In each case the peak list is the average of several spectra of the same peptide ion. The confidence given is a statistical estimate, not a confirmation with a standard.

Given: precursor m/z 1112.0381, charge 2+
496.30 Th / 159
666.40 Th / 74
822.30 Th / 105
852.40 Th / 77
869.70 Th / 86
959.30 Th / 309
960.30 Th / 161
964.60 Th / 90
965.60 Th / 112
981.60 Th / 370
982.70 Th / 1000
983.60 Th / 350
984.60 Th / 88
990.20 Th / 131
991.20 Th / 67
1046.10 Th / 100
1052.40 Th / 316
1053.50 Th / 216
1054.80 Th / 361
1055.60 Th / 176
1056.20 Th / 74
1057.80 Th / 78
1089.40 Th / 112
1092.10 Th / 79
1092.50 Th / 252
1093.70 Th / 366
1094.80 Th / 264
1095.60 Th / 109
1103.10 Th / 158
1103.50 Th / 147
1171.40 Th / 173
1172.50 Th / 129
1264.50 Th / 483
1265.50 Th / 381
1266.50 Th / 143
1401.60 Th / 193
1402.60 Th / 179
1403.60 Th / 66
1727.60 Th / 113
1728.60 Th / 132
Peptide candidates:
1) DEAAVAAGHHPDSLWGLPHSR	firm
Modifications: none
Molecular formula: C97H143N31O30
Calculated monoisotopic mass: 2222.0617 Da
Source protein: Torsin-1A-interacting protein 1 (Tor1aip1, Q5PQX1)
Fragment ions: y4 at 496.30; y6 at 666.40; b9 at 822.30; y7 at 852.40; y16^2 at 869.70; b10 at 959.30; b10+i at 960.30; y8 at 965.60; b19^2 at 981.60; y19^2 at 990.20; y9 at 1052.40; y9+i at 1053.50; y20^2 at 1054.80; b11 at 1056.20; precursor-H2O^2 at 1103.10; b12 at 1171.40; b12+i at 1172.50; y11 at 1264.50; y11+i at 1265.50; y12 at 1401.60; y12+i at 1402.60; b17 at 1727.60; b17+i at 1728.60

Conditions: Sample organism: Rattus norvegicus. The fragments were produced by CID. Expect fragment mass errors of up to 0.5 m/z.